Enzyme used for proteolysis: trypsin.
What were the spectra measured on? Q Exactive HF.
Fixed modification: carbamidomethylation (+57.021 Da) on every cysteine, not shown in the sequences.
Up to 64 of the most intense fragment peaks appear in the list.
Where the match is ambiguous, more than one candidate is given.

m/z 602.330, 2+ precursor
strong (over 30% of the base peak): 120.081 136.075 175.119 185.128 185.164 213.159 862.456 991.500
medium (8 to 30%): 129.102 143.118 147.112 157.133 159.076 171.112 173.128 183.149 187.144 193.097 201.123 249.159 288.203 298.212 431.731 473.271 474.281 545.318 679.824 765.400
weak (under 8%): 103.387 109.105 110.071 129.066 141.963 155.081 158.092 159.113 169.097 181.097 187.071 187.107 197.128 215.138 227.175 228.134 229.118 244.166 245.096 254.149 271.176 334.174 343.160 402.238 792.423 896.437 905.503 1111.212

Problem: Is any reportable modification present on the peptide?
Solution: No, there is none to report.

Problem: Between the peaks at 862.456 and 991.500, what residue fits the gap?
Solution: With a residue mass of 129.043, glutamate (E) matches the gap of 129.044.

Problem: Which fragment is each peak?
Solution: 175.12 -> y1 | 288.20 -> y2 | 474.28 -> y3 | 545.32 -> y4 | 765.40 -> y6 | 862.46 -> y7 | 431.73 -> y7^2+ | 991.50 -> y8 | 213.16 -> b2 | 158.09 -> y1-NH3 | 271.18 -> y2-NH3 | 185.16 -> a2 | 155.08 -> int PG | 136.08 -> Imm-Y

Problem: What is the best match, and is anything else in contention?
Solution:
1) VIEPGYAWIR (0.99)